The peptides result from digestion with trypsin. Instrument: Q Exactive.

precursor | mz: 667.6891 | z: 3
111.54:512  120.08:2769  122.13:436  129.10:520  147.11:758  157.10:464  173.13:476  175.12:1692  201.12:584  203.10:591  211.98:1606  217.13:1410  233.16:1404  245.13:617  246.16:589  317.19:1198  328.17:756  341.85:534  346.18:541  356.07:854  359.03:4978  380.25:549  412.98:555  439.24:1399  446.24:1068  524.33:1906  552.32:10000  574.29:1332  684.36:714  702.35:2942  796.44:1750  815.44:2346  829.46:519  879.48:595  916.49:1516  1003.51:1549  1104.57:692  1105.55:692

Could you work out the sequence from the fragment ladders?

The 3+ precursor at m/z 667.6891 corresponds to a neutral mass of 2000.045 Da.

y ions read from the C-terminal end; the starting point is water plus a proton (19.018):
y1 175.12: +156.10 = R
y2 246.16: +71.04 = A
y3 317.19: +71.03 = A
y4 446.24: +129.05 = E
y5 574.29: +128.05 = Q
y6 702.35: +128.06 = Q
y7 815.44: +113.09 = L/I
y8 916.49: +101.05 = T
y9 1003.51: +87.02 = S
y10 1104.57: +101.06 = T
Between the last y ion and the whole peptide (MH+): 896.48 = residues not identified by this step

b series, read from the N-terminus, starting from a proton (1.007):
b? 439.24: +438.23 = residues not identified by this step
b? 552.32: +113.08 = L/I

b 552.32 plus y 1104.57 differs from the neutral mass plus two protons by 345.17 = residues not identified by this step

These singly charged ions give only part of the sequence: <gap 438.23>L<gap 345.17>TSTLQQEAAR. Any L could be I.

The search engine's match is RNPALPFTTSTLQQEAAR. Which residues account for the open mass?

RNPA accounts for the 438.23 gap (calc. 438.234).
PFT accounts for the 345.17 gap (calc. 345.169).
Whole peptide: calculated 2000.044 Da, measured 2000.045.

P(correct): 99%
Interpreted peaks:
m/z 175.12: y1
m/z 246.16: y2
m/z 317.19: y3
m/z 446.24: y4
m/z 574.29: y5
m/z 702.35: y6
m/z 815.44: y7
m/z 916.49: y8
m/z 1003.51: y9
m/z 1104.57: y10
m/z 439.24: b4
m/z 552.32: b5
m/z 879.48: b8-H2O
m/z 524.33: a5
m/z 203.10: internal TT
m/z 217.13: internal PF-CO
m/z 245.13: internal PF
m/z 328.17: internal PFT-H2O
m/z 346.18: internal PFT
m/z 120.08: imm(F)